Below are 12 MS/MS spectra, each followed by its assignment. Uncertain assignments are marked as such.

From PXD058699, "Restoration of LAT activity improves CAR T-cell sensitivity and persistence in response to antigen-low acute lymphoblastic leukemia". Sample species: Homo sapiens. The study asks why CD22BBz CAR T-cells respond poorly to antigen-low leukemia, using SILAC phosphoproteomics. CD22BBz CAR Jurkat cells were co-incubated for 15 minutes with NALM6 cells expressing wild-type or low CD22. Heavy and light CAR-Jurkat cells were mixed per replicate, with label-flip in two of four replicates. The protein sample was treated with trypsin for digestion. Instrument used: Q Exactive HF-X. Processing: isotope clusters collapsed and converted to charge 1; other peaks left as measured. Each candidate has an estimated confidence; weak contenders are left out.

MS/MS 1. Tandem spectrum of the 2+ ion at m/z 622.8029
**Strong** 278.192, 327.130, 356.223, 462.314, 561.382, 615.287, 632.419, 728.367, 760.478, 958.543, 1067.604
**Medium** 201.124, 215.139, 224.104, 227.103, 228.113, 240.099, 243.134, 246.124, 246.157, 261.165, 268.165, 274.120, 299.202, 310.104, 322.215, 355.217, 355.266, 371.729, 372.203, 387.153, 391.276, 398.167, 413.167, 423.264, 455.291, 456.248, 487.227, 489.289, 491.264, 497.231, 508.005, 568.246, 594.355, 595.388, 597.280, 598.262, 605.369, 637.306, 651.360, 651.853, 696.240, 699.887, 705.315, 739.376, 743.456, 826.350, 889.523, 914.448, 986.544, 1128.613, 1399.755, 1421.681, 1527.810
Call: TSS[Phospho]EQAVALPR[Label:13C(6)]
ID confidence: 65%
Next best: TS[Phospho]SEQAVALPR[Label:13C(6)] (prob. 25%); T[Phospho]SSEQAVALPR[Label:13C(6)] (prob. 10%)
Fragment annotation (top candidate): y2 (278.192) | y3 (391.276) | y4 (462.314) | y5 (561.382) | y6 (632.419) | y7 (760.478) | y8 (889.523) | y2-NH3 (261.165) | y7-NH3 (743.456) | y9-H3PO4 (958.543) | b4-H3PO4 (387.153)

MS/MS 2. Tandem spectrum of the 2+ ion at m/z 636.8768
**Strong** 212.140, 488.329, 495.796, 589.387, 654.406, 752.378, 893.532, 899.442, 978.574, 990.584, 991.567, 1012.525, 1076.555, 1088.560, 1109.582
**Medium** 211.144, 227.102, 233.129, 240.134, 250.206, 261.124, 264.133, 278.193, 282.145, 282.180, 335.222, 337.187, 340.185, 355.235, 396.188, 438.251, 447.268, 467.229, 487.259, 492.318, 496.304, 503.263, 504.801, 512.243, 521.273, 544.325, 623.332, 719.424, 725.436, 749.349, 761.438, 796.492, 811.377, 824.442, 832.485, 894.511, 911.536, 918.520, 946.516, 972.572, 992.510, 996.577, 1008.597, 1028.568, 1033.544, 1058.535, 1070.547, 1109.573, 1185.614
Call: no reliable match

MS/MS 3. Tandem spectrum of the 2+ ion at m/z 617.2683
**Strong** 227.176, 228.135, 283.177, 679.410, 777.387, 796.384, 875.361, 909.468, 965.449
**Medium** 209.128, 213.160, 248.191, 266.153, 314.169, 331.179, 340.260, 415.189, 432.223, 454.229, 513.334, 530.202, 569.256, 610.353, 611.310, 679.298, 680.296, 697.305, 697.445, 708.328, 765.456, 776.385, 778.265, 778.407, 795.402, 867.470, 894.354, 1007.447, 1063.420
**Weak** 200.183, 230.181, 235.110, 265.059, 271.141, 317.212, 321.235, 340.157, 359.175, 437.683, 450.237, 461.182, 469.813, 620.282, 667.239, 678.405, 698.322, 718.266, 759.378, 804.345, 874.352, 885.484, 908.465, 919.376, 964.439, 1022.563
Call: AVGMPS[Phospho]PVS[Phospho]PK[Label:2H(4)]
ID confidence: 99%
Fragment annotation: y2 (248.191) | y3 (415.189) | y5 (611.310) | y7 (875.361) | y9 (1063.420) | b3 (228.135) | b4 (359.175) | y2-H2O (230.181) | y3-H3PO4 (317.212) | y5-H3PO4 (513.334) | y7-H3PO4 (777.387) | y9-H3PO4 (965.449) | a4 (331.179) | internal-PS[Phospho]PV (461.182)

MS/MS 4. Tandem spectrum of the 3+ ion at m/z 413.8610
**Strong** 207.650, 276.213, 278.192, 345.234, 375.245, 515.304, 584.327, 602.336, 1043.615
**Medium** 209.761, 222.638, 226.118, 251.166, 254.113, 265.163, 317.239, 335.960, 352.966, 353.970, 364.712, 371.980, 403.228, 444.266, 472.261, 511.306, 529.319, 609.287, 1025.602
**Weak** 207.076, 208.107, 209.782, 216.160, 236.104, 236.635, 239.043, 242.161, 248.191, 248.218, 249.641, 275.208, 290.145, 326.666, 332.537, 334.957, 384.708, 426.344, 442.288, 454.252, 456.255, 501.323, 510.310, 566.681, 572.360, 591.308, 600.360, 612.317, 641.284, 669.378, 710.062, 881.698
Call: R[Label:13C(6)]LS[Phospho]PSAS[Phospho]PPR[Label:13C(6)]
ID confidence: 99%
Fragment annotation: y2 (278.192) | y3 (375.245) | b2 (276.213) | y4-H3PO4 (444.266) | y4-H3PO4^2 (222.638) | y5-H3PO4 (515.304) | y6-H3PO4 (602.336) | b3-H3PO4 (345.234) | b4-H3PO4 (442.288) | b5-H3PO4 (529.319) | b5-H2O (609.287) | b5-H3PO4^2 (265.163) | b6-H3PO4 (600.360) | a2 (248.218) | internal-AS[Phospho] (239.043)

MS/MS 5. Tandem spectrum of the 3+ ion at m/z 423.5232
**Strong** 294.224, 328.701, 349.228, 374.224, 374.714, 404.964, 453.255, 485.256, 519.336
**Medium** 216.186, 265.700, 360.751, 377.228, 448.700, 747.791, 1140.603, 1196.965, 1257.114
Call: SNM[Oxidation]S[Phospho]PHGLPAR[Label:13C(6)]
ID confidence: 90%
Fragment annotation: y3 (349.228) | y5 (519.336) | y6^2 (328.701) | y7^2 (377.228) | y9-H3PO4^2 (485.256)

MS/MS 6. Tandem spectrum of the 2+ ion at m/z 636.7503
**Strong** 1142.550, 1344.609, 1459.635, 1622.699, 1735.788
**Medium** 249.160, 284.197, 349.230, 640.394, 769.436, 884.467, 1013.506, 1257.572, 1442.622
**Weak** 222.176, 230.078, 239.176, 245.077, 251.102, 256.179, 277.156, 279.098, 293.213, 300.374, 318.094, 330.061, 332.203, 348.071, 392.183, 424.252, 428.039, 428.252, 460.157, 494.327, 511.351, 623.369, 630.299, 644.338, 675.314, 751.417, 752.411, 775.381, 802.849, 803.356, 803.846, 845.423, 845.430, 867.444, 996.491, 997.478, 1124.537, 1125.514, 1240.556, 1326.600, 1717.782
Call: DNST[Phospho]MGYMAAK[Label:2H(4)]
ID confidence: 60%
Next best: DNS[Phospho]TMGYMAAK[Label:2H(4)] (prob. 25%)
Fragment annotation (top candidate): y2 (222.176) | y3 (293.213) | y4 (424.252) | y6 (644.338) | y7 (775.381) | b2 (230.078)

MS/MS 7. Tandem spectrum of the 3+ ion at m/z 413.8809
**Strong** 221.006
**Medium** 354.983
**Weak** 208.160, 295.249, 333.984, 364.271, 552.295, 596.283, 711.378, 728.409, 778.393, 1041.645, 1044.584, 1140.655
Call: R[Label:13C(6)]K[Label:2H(4)]S[Phospho]PENTEGK[Label:2H(4)]
ID confidence: 90%
Fragment annotation: y2 (208.160) | y5 (552.295) | y7 (778.393) | b2 (295.249) | b3-H3PO4 (364.271)

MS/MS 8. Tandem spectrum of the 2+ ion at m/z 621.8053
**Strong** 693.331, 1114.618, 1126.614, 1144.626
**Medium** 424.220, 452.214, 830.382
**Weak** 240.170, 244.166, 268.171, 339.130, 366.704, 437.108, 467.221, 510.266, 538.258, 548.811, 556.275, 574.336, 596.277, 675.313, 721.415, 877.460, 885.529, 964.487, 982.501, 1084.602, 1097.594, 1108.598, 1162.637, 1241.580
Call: R[Label:13C(6)]GGPISFSS[Phospho]SR[Label:13C(6)]
ID confidence: 45%
Next best: R[Label:13C(6)]GGPISFS[Phospho]SSR[Label:13C(6)] (prob. 40%)
Fragment annotation (top candidate): y2 (268.171) | b6 (574.336) | b7 (721.415) | y4-H3PO4 (424.220) | y10-H3PO4 (982.501) | b9-H3PO4 (877.460) | b10-H3PO4 (964.487)

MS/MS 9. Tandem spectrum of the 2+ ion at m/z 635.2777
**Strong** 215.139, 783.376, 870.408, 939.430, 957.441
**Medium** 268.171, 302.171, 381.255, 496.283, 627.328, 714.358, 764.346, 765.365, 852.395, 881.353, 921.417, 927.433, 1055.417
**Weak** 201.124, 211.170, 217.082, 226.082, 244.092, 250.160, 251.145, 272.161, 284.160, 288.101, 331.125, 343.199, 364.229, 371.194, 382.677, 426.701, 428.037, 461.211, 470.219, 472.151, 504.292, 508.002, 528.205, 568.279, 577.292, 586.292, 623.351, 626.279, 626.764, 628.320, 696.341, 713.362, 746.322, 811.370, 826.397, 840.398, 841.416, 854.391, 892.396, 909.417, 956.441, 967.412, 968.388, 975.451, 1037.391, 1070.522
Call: TLSSS[Phospho]SMDLSR[Label:13C(6)]
ID confidence: 95%
Fragment annotation: y2 (268.171) | y3 (381.255) | y4 (496.283) | y5 (627.328) | y6 (714.358) | y7 (881.353) | y8 (968.388) | y9 (1055.417) | b2 (215.139) | b3 (302.171) | y2-H2O (250.160) | y2-NH3 (251.145) | y3-NH3 (364.229) | y6-H2O (696.341) | y7-H3PO4 (783.376) | y8-H3PO4 (870.408) | y9-H3PO4 (957.441) | y10-H3PO4 (1070.522) | b3-H2O (284.160) | b4-H2O (371.194) | prec-H3PO4^2 (586.292) | prec-H2O^2 (626.279) | prec-NH3^2 (626.764) | internal-LS (201.124)

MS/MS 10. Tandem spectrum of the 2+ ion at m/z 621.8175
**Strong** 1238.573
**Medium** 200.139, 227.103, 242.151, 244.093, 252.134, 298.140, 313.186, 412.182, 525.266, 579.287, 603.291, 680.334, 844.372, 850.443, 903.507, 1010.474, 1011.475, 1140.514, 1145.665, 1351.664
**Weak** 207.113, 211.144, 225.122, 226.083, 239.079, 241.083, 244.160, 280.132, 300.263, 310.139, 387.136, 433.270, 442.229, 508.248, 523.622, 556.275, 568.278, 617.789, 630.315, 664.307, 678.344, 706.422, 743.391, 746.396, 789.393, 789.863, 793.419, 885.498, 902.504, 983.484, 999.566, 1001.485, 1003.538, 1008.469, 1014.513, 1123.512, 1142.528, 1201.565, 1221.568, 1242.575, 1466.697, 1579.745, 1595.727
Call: LQEEIVNS[Phospho]VK[Label:2H(4)]
ID confidence: 80%
Fragment annotation: y5 (630.315) | y6 (743.391) | y8 (1001.485) | b2 (242.151) | y4-H3PO4 (433.270) | y8-H3PO4 (903.507) | y8-H2O (983.484) | y9-H2O^2 (556.275) | b2-NH3 (225.122)

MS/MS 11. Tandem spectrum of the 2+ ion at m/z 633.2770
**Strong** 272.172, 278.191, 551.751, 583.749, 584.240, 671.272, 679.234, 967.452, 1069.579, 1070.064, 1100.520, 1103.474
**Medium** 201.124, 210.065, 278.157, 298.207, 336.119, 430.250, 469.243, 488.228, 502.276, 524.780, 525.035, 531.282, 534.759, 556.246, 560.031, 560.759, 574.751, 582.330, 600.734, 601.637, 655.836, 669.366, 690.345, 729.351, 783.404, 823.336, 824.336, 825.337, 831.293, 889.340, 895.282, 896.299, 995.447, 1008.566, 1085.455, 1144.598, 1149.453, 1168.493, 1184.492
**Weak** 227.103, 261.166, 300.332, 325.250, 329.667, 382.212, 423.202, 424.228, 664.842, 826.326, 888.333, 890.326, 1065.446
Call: TVS[Phospho]DNSLSNSR[Label:13C(6)]
ID confidence: 85%
Fragment annotation: y3 (382.212) | y4 (469.243) | y5 (582.330) | y6 (669.366) | y7 (783.404) | y9 (1065.446) | b2 (201.124) | y9-H3PO4 (967.452)

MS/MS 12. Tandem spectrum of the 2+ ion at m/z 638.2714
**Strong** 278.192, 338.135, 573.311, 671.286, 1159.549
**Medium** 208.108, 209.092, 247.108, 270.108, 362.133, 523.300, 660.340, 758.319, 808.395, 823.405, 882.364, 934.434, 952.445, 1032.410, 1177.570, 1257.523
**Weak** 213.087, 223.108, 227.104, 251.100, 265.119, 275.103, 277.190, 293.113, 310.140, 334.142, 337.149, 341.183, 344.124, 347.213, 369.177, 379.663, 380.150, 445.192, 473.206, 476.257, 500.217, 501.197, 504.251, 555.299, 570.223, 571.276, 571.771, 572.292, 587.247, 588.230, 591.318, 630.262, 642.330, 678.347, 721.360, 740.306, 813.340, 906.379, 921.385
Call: QPEYSPES[Phospho]PR[Label:13C(6)]
ID confidence: 99%
Fragment annotation: y2 (278.192) | y3 (445.192) | y5 (671.286) | y6 (758.319) | y6^2 (379.663) | y7 (921.385) | y3-H3PO4 (347.213) | y4-H3PO4 (476.257) | y5-H3PO4 (573.311) | y6-H3PO4 (660.340) | y6-H2O (740.306) | y7-H3PO4 (823.405) | y8-H3PO4 (952.445) | y8-H2O (1032.410) | b2-H2O (208.108) | b2-NH3 (209.092) | b3-H2O (337.149) | b3-NH3 (338.135) | b4-H2O (500.217) | b4-NH3 (501.197) | b5-H2O (587.247) | b5-NH3 (588.230) | b7-H2O (813.340) | internal-PE (227.104) | internal-EY-CO (265.119) | internal-EY-H2O (275.103) | internal-EY (293.113)